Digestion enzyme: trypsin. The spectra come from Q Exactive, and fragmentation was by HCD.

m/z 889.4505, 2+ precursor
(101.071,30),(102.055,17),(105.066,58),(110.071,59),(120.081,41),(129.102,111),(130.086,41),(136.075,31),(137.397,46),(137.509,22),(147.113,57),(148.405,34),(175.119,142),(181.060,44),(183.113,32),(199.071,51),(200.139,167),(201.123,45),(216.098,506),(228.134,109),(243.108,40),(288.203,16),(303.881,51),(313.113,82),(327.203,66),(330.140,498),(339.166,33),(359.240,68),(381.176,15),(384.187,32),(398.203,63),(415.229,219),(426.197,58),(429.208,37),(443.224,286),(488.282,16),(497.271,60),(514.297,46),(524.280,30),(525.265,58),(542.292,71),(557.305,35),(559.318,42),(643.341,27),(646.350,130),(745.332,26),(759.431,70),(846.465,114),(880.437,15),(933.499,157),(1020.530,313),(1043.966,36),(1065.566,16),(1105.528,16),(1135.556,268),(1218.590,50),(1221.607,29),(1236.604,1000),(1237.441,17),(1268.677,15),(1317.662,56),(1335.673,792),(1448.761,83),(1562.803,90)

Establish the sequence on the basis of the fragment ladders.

Given a precursor m/z of 889.4505 and a charge of 2+, the neutral mass equals 1776.886 Da.

y series, C-terminal residue first, counted from water plus a proton (19.018):
y1 175.119: +156.101 = R
y2 288.203: +113.084 = L/I
y3 359.240: +71.037 = A
y4 488.282: +129.042 = E
y5 559.318: +71.036 = A
y6 646.350: +87.032 = S
y7 759.431: +113.081 = L/I
y8 846.465: +87.034 = S
y9 933.499: +87.034 = S
y10 1020.530: +87.031 = S
y11 1135.556: +115.026 = D
y12 1236.604: +101.048 = T
y13 1335.673: +99.069 = V
y14 1448.761: +113.088 = L/I
y15 1562.803: +114.042 = N
MH+ - last y ion: 215.09 = maybe N + T, or Q + S; order not shown

From the N-terminus, the b series, with one proton (1.007) as its origin:
b2 216.098: +215.091 = maybe N + T, or Q + S; order not shown
b3 330.140: +114.042 = N
b4 443.224: +113.084 = L/I
b5 542.292: +99.068 = V
b6 643.341: +101.049 = T

From these steps alone: <gap 215.091>NLVTDSSSLSAEALR. Each L may be isoleucine.

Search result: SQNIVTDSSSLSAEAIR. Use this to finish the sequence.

- SQ: calculated 215.091, observed 215.091
Calculated mass 1776.885 Da; observed 1776.886 Da.

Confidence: firm, 99%
Ions assigned:
101.071	Imm-Q
102.055	Imm-E
175.119	y1
183.113	internal-VT-H2O
199.071	b2-NH3
200.139	internal-NI-CO
201.123	internal-VT
216.098	b2
228.134	internal-NI
243.108	internal-QN
288.203	y2
313.113	b3-NH3
327.203	internal-NIV
330.140	b3
359.240	y3
415.229	a4
426.197	b4-NH3
443.224	b4
488.282	y4
514.297	a5
524.280	b5-H2O
525.265	b5-NH3
542.292	b5
559.318	y5
643.341	b6
646.350	y6
759.431	y7
846.465	y8
880.437	precursor-H2O^2+
933.499	y9
1020.530	y10
1135.556	y11
1218.590	y12-H2O
1236.604	y12
1317.662	y13-H2O
1335.673	y13
1448.761	y14
1562.803	y15